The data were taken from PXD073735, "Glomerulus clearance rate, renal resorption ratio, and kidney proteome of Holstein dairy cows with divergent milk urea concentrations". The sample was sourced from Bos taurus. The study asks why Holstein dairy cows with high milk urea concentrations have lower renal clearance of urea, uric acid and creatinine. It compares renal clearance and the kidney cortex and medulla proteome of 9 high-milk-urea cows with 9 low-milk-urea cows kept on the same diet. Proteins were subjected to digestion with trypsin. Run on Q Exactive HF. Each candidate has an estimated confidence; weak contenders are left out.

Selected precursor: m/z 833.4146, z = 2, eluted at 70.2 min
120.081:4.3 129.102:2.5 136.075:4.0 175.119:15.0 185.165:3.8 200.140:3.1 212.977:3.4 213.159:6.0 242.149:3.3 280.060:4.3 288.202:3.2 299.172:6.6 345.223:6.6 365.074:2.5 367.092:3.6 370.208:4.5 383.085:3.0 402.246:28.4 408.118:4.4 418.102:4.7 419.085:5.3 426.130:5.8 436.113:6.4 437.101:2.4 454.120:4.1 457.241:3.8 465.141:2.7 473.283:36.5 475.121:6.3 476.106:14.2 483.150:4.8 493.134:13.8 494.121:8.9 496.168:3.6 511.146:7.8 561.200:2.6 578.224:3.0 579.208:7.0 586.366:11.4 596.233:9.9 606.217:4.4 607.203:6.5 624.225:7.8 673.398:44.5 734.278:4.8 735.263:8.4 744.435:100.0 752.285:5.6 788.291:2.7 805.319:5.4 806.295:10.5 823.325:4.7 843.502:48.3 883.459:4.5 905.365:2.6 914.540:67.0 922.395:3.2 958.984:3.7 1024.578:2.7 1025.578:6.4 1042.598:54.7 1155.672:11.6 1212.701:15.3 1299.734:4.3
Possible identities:
#1 QC(triox)SSGLQAVASIAGGIR: 90%
Modified residues: trioxidation on C2 | Error: -0.3 ppm | Bonds covered: 15 of 16 | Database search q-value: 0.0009 | Protein: Acetyl-CoA acyltransferase 1 (ACAA1, Q3ZC41) | Location: 122-138 | Taxon: Bos taurus | Precursor neutral mass: 1664.815 Da | Order not fixed by the main ion series: Q1-C2
Peak annotations:
y1: 175.119
LQ internal: 242.149
b2: 280.060
y2: 288.202
GLQ internal: 299.172
y3: 345.223
b3: 367.092
GLQA internal: 370.208
C(triox)SSG internal: 383.085
y4: 402.246
a4: 426.130
b4-18: 436.113
b4-17: 437.101
b4: 454.120
y5: 473.283
a5: 483.150
b5-18: 493.134
b5-17: 494.121
b5: 511.146
y6: 586.366
a6: 596.233
b6-18: 606.217
b6-17: 607.203
b6: 624.225
y7: 673.398
b7-18: 734.278
b7-17: 735.263
y8: 744.435
b7: 752.285
b8-18: 805.319
b8-17: 806.295
b8: 823.325
y9: 843.502
b9-17: 905.365
y10: 914.540
b9: 922.395
y11-18: 1024.578
y11-17: 1025.578
y11: 1042.598
y12: 1155.672
y13: 1212.701
y14: 1299.734